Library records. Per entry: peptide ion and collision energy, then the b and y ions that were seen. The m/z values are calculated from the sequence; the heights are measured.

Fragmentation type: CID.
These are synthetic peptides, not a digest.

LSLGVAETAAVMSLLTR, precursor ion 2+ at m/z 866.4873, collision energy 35
276.1666	46	y2
389.2507	277	y3
470.2973	31	b5
502.3347	446	y4
531.8024	31	y10^2+
541.3344	46	b6
589.3668	584	y5
596.3237	77	y11^2+
709.8872	61	y14^2+
720.4073	999	y6
766.4293	92	y15^2+
771.4247	123	b8
809.9453	138	y16^2+
819.4757	461	y7
842.4618	307	b9
890.5128	384	y8
913.4989	123	b10
961.5499	584	y9
1012.5673	307	b11
1062.5975	200	y10
1143.6078	200	b12
1191.6401	292	y11
1230.6399	292	b13
1262.6772	692	y12
1343.7239	169	b14
1418.7672	77	y14
1456.8080	154	b15

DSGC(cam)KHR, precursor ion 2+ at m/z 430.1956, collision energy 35
175.1190	150	y1
203.0663	20	b2
260.0877	20	b3
274.6103	10	b5^2+
300.6554	30	y4^2+
312.1779	330	y2
329.1661	200	y5^2+
343.1398	20	b6^2+
372.6821	999	y6^2+
420.1183	160	b4
440.2728	60	y3
548.2133	40	b5
600.3035	30	y4
657.3250	50	y5
685.2722	20	b6

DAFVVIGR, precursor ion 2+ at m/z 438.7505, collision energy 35
175.1190	50	y1
187.0713	120	b2
232.1404	200	y2
272.1843	20	y5^2+
334.1397	999	b3
345.2245	689	y3
433.2082	20	b4
444.2929	909	y4
532.2766	320	b5
543.3613	789	y5
645.3607	160	b6
690.4297	310	y6
702.3821	20	b7

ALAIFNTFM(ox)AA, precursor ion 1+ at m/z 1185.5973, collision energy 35
455.1959	20	y4
516.3181	30	b5
556.2436	30	y5
630.3610	70	b6
670.2865	160	y6
731.4086	110	b7
817.3549	310	y7
878.4771	260	b8
930.4390	120	y8
1001.4761	170	y9
1025.5125	430	b9
1096.5496	999	b10
1114.5602	20	y10

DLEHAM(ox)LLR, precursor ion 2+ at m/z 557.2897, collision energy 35
175.1190	120	y1
229.1183	140	b2
283.6321	20	b5^2+
288.2030	100	y2
310.1834	10	y5^2+
357.1498	40	b6^2+
358.1609	60	b3
378.7129	999	y6^2+
401.2871	280	y3
413.6918	100	b7^2+
443.2342	509	y7^2+
470.2339	40	b8^2+
495.2198	430	b4
499.7762	450	y8^2+
548.3225	919	y4
566.2569	140	b5
619.3596	729	y5
713.2923	100	b6
756.4185	460	y6
826.3763	90	b7
885.4611	200	y7
939.4604	170	b8

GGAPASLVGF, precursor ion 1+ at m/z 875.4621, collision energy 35
354.1772	20	b5
435.2602	10	y4
441.2092	20	b6
522.2922	30	y5
554.2933	250	b7
653.3617	999	b8
690.3821	529	y7
710.3832	340	b9
761.4192	100	y8

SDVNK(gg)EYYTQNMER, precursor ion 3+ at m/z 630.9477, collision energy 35
203.0663	70	b2
275.1261	40	y4^2+
302.1347	180	b3
304.1616	160	y2
339.1554	90	y5^2+
389.6793	430	y6^2+
394.1827	30	b6^2+
416.1776	130	b4
435.2020	260	y3
471.2109	500	y7^2+
475.7143	180	b7^2+
549.2449	869	y4
552.7426	330	y8^2+
557.2460	390	b8^2+
607.7698	320	b9^2+
617.2639	340	y9^2+
658.3155	200	b5
671.7991	360	b10^2+
677.3035	579	y5
728.8206	210	b11^2+
738.3328	370	y10^2+
778.3512	839	y6
787.3581	659	b6
794.3408	180	b12^2+
795.3543	999	y11^2+
844.8885	859	y12^2+
858.8621	280	b13^2+
902.4020	20	y13^2+
941.4146	200	y7
950.4214	310	b7
1104.4779	60	y8
1113.4847	190	b8
1214.5323	20	b9
1233.5205	20	y9
1342.5909	10	b10

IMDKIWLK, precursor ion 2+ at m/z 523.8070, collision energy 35
244.6305	40	b4^2+
245.1318	100	b2
260.1969	50	y2
344.2312	20	y5^2+
360.1588	80	b3
401.7447	100	y6^2+
446.2762	140	y3
450.7542	10	b7^2+
467.2650	549	y7^2+
488.2537	50	b4
559.3602	170	y4
601.3378	90	b5
687.4552	170	y5
787.4171	100	b6
802.4822	999	y6
900.5012	270	b7
933.5226	220	y7

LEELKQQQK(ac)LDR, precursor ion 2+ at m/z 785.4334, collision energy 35
243.1339	120	b2
290.1459	60	y2
371.2107	20	b6^2+
372.1765	250	b3
403.2299	90	y3
479.2592	10	y7^2+
485.2606	150	b4
499.2693	20	b8^2+
543.3067	120	y8^2+
573.3355	190	y4
599.8488	519	y9^2+
613.3555	60	b5
640.8641	120	b10^2+
664.3701	470	y10^2+
698.3776	20	b11^2+
701.3940	230	y5
728.8914	90	y11^2+
741.4141	180	b6
829.4526	420	y6
869.4727	70	b7
957.5112	999	y7
997.5313	50	b8
1085.6062	330	y8
1167.6368	50	b9
1198.6903	50	y9
1280.7208	60	b10
1327.7328	30	y10
1395.7478	200	b11

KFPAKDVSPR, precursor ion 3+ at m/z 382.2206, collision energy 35
175.1190	10	y1
187.1153	50	b3^2+
272.1717	30	y2
276.1707	40	b2
287.1532	40	y5^2+
344.1949	70	b6^2+
351.2007	40	y6^2+
359.2037	200	y3
373.2234	20	b3
386.7192	10	y7^2+
393.7291	20	b7^2+
435.2456	999	y8^2+
444.2605	50	b4
458.2722	150	y4
508.7798	400	y9^2+
572.3555	40	b5
573.2991	180	y5
701.3940	10	y6

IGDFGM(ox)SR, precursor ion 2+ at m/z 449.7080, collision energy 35
171.1128	260	b2
175.1190	30	y1
262.1510	110	y2
286.1397	500	b3
307.1418	40	y5^2+
364.6552	220	y6^2+
393.1660	70	y7^2+
409.1864	110	y3
433.2082	270	b4
466.2079	999	y4
490.2296	40	b5
613.2762	699	y5
637.2650	50	b6
724.2971	20	b7
728.3032	839	y6
785.3246	869	y7

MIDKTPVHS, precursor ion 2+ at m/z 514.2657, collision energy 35
243.1088	200	y2
245.1318	220	b2
295.1544	20	b5^2+
334.6899	40	y6^2+
342.1772	20	y3
343.6807	20	b6^2+
360.1588	130	b3
392.2034	240	y7^2+
393.2149	10	b7^2+
439.2299	410	y4
448.7455	110	y8^2+
461.7444	999	b8^2+
488.2537	130	b4
540.2776	230	y5
589.3014	140	b5
668.3726	150	y6
686.3542	10	b6
783.3995	709	y7
785.4226	360	b7
896.4836	60	y8

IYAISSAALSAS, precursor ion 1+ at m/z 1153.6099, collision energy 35
519.2773	12	y6
548.3079	24	b5
693.3414	12	y8
706.3770	71	b7
777.4141	404	b8
806.4254	24	y9
877.4625	24	y10
890.4982	630	b9
977.5302	285	b10
1048.5674	999	b11